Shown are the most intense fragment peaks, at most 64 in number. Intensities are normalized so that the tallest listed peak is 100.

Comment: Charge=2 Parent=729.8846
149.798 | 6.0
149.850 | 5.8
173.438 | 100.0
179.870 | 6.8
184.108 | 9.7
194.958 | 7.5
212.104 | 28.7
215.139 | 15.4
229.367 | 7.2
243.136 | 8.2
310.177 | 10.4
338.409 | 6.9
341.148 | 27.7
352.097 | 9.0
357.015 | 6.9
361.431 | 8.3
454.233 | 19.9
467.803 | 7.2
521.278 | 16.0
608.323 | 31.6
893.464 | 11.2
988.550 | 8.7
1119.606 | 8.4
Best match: (+26.02)-ANELLKENPNYK
Est. probability: 0.40
Not ruled out: another sequence or form (0.60)
Observed mass: 1457.755 Da
Peak identities: 212.104 [b2], 341.148 [b3], 454.233 [b4], 521.278 [y4], 310.177 [y2], 184.108 [a2]

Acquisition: Sample from Clostridioides difficile 630. Experimental condition: strain: 630; material: cell lysate; extract: RNA-bait pull-down eluate (streptavidin beads). The peptides come from proteins digested with trypsin. MS2 spectra: HCD, acquired on Orbitrap Fusion.